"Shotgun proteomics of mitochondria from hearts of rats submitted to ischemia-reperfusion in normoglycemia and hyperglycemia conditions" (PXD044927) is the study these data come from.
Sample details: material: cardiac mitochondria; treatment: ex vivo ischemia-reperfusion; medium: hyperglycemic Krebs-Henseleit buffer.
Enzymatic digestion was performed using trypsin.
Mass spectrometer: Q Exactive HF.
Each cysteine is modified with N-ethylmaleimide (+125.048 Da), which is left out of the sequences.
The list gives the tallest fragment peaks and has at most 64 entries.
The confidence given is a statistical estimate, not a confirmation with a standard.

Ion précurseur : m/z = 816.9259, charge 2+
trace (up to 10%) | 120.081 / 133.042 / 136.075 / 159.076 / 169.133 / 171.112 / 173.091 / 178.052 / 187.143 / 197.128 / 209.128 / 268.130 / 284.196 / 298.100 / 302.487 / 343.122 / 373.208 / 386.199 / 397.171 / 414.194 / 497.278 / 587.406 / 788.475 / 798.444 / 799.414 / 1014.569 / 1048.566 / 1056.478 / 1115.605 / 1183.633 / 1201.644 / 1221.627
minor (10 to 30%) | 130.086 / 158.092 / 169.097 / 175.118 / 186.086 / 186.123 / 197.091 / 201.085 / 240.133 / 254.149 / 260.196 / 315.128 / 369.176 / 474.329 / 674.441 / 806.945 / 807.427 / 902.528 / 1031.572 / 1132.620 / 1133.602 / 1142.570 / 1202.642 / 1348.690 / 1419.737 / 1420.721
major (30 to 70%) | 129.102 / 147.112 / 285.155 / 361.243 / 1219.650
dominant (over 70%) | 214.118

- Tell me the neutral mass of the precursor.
  By the relation M = (m/z − 1.00728) × 2, M is 1631.837 Da.

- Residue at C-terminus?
  The residue is lysine (K).

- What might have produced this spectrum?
  VNAESTENNSLLTIK 0.99

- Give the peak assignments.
  m/z 129.102: y1-H2O
m/z 130.086: y1-NH3
m/z 147.112: y1
m/z 158.092: internal NA-CO
m/z 173.091: internal AE-CO
m/z 186.086: internal NA
m/z 186.123: a2
m/z 197.091: b2-NH3
m/z 201.085: internal AE
m/z 214.118: b2
m/z 260.196: y2
m/z 268.130: b3-NH3
m/z 285.155: b3
m/z 315.128: internal NAE
m/z 361.243: y3
m/z 397.171: b4-NH3
m/z 414.194: b4
m/z 474.329: y4
m/z 587.406: y5
m/z 674.441: y6
m/z 788.475: y7
m/z 902.528: y8
m/z 1031.572: y9
m/z 1115.605: y10-NH3
m/z 1132.620: y10
m/z 1201.644: y11-H2O
m/z 1202.642: y11-H2O 13C
m/z 1219.650: y11
m/z 1348.690: y12
m/z 1419.737: y13

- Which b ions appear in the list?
  b2, b3 and b4.

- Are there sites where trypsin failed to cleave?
  The peptide contains none.

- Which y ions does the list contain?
  y1, y2, y3, y4, y5, y6, y7, y8, y9, y10, y11, y12 and y13.